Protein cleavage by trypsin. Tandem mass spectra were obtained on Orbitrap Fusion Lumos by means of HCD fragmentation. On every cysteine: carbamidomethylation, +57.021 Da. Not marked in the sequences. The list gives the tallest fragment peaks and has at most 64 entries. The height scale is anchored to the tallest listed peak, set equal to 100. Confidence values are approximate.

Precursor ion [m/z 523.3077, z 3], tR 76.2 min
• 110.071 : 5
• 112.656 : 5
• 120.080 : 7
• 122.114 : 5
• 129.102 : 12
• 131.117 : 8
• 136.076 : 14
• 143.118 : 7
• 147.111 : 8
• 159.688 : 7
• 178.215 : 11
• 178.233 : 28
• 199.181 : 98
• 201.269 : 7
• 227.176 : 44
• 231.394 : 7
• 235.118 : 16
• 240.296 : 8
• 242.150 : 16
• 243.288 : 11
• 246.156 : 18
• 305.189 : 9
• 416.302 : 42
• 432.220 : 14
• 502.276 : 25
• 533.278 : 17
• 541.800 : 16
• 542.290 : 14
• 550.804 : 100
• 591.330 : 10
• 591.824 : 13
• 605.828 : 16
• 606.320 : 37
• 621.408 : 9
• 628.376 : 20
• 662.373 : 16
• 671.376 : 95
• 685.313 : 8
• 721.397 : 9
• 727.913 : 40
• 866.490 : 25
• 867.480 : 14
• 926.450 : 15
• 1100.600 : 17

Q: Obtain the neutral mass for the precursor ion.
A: 1566.901 Da, which is the difference m/z − 1.00728 multiplied by 3.

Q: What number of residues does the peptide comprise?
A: Number of residues: 13.

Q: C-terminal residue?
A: Lysine [K].

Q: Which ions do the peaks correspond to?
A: 147.111 = y1; 416.302 = y3; 628.376 = y5; 866.490 = y7; 502.276 = y8(2+); 1100.600 = y9; 550.804 = y9(2+); 671.376 = y11(2+); 727.913 = y12(2+); 227.176 = b2; 129.102 = y1-H2O; 541.800 = y9-H2O(2+); 542.290 = y9-NH3(2+); 605.828 = y10-H2O(2+); 606.320 = y10-NH3(2+); 662.373 = y11-H2O(2+); 199.181 = a2; 235.118 = internal-PH; 242.150 = internal-IQ; 110.071 = immonium H

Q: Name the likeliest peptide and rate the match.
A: LLIQPHHTPDLRK
Est. probability: 99%

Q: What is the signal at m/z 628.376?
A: The ion y5 accounts for m/z 628.376: the last 5 residues (PDLRK), charge 1+.

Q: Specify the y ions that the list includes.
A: y1, y3, y5, y7, y8, y9, y11 and y12.

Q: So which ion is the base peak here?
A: m/z 550.804, ion y9(2+), the last 9 residues (PHHTPDLRK), charge 2+.

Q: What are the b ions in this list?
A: b2.